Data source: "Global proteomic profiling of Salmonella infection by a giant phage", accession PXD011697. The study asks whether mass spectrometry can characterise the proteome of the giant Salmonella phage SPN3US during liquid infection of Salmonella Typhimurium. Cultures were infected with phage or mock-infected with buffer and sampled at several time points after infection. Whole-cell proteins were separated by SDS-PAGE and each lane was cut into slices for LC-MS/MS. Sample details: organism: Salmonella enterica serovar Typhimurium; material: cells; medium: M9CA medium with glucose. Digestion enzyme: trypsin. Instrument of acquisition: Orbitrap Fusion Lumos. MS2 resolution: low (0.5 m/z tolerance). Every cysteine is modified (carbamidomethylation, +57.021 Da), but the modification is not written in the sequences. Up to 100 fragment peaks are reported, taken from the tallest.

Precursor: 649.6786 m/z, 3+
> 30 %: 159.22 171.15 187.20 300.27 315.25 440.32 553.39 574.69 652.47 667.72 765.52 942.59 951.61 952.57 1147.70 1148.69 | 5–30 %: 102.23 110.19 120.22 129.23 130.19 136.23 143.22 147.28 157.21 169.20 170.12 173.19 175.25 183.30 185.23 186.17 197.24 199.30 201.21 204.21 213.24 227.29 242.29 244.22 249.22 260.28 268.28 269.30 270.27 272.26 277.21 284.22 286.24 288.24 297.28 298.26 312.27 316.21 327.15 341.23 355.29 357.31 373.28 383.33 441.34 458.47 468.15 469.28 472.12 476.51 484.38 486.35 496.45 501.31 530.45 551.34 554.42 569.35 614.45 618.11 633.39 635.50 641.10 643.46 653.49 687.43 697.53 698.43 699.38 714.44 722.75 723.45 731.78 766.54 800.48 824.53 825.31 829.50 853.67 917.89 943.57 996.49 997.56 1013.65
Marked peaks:
ion	m/z
imm H	110.19
a2+	143.22
y1-H2O+	157.21
imm W	159.22
b2+	171.15
y1+	175.25
a3+	272.26
b3+	300.27
y2+	312.27
y6++ or y9+++	383.33
y3+	440.32
y7++	476.51
b4+	486.35
y4+	553.39
y4+ 13C	554.42
y9++	574.69
b5+	614.45
y5+	652.47
y5+ 13C	653.49
y11++	667.72
y6+	765.52
y6+ 13C	766.54
b7+	800.48
y13++	824.53
y7+	951.61
b9+	996.49
b9+ 13C	997.56
y9+	1147.70
y9+ 13C	1148.69
Suggested sequence: IGEWQGEPVWLVLQHR 0.99
Molecular formula: C91H135N25O23; Theoretical neutral mass: 1946.0163 Da; Error: -1.2 ppm; Intensity explained: 43%; Precursor neutral mass: 1946.014 Da; Residues the ladder does not order: I1-G2, G6-E7, P8-V9